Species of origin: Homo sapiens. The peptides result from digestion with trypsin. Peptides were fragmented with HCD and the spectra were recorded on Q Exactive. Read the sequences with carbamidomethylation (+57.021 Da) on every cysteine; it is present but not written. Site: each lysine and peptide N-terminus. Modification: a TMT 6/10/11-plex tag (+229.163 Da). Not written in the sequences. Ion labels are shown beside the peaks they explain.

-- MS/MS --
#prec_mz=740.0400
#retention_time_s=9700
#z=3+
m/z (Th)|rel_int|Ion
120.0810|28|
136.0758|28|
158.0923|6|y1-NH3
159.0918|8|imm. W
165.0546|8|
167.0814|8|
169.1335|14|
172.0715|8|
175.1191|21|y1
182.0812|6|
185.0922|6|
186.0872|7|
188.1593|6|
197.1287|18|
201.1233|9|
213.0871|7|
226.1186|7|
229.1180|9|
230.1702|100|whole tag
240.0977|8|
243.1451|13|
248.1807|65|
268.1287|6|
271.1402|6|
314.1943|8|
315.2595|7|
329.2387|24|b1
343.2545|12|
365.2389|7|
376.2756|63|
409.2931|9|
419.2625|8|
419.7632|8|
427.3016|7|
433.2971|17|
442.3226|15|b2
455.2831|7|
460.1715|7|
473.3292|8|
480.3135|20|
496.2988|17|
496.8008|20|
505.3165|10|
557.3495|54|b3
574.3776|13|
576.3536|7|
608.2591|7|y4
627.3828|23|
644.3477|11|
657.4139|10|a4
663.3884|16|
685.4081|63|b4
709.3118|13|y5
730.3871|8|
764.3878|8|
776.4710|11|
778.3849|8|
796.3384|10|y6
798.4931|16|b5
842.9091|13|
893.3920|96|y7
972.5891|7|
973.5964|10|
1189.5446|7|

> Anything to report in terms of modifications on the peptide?
Negative.

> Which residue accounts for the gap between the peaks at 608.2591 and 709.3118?
For a gap of 101.0527, the match is threonine (T), with residue mass 101.0477.

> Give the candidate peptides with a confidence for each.
VIDQLNGQLDPSTWCSR
Certainty: 0.99

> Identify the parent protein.
Pleckstrin homology domain-containing family M member 2 (PLEKHM2, Q8IWE5), residues 413 to 429.

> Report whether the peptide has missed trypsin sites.
No, none.

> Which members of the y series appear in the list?
y1, y4, y5, y6 and y7.

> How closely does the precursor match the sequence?
m/z (calc) = 740.0423; error = -3.1 ppm.